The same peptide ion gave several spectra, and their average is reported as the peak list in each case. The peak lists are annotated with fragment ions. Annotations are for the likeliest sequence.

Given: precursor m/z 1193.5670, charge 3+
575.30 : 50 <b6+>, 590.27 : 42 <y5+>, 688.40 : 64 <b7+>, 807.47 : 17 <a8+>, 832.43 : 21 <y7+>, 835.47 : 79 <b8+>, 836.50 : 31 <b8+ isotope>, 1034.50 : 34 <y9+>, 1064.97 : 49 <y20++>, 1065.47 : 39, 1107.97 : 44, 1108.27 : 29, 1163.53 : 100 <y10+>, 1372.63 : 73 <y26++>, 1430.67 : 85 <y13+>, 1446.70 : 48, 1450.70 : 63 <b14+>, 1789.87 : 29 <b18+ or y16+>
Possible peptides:
1. AVYIGALFPMSGGWPGGQAC(cam)QPAVEMALEDVNSR [90%]
Intensity explained: 82%
From protein: Gamma-aminobutyric acid type B receptor subunit 1 (Gabbr1, Q9Z0U4)
Residues: 168-201
Taxon: Rattus norvegicus
Residues whose order the peaks leave open: A1-A6, P9-W14, P15-Q21, P22-V24, M26-A27, L28-E29, D30-R34

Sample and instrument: The sample originates from Rattus norvegicus. The data were collected using CID fragmentation. The fragment scans are low resolution (about ±0.5 m/z).